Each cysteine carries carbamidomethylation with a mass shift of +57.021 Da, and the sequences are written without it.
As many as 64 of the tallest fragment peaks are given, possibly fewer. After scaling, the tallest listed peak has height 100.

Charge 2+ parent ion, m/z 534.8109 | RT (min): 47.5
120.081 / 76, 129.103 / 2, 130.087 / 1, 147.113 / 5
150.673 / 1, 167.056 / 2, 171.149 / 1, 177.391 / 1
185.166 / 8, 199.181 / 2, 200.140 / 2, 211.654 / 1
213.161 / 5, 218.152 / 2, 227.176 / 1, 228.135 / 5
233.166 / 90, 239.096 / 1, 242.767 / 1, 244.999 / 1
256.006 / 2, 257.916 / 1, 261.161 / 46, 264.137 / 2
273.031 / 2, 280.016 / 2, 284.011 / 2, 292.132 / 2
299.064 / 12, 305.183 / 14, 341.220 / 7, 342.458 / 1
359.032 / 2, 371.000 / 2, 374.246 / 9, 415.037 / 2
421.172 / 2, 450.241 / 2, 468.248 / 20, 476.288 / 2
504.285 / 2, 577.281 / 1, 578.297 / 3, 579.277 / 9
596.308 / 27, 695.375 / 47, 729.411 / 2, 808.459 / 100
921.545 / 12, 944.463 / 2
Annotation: [(147.11, "y1"), (218.15, "y2"), (305.18, "y3"), (468.25, "y4"), (596.31, "y5"), (695.38, "y6"), (808.46, "y7"), (921.55, "y8"), (261.16, "b2"), (374.25, "b3"), (129.10, "y1-H2O"), (130.09, "y1-NH3"), (200.14, "y2-H2O"), (450.24, "y4-H2O"), (578.30, "y5-H2O"), (579.28, "y5-NH3"), (233.17, "a2"), (185.17, "internal LV-CO"), (199.18, "internal LL-CO"), (213.16, "internal LV"), (227.18, "internal LL"), (228.14, "internal VQ"), (264.14, "internal QY-CO"), (292.13, "internal QY"), (341.22, "internal LVQ"), (504.29, "internal LVQY"), (120.08, "F immonium")]
Candidates, best first:
1. FLLVQYSAK (99%)
Modifications: none
Chemical formula: C52H81N11O13
Intensity explained: 92%
Backbone bonds with an ion: 8 of 8

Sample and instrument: Organism: Homo sapiens. Fragmentation mode: HCD.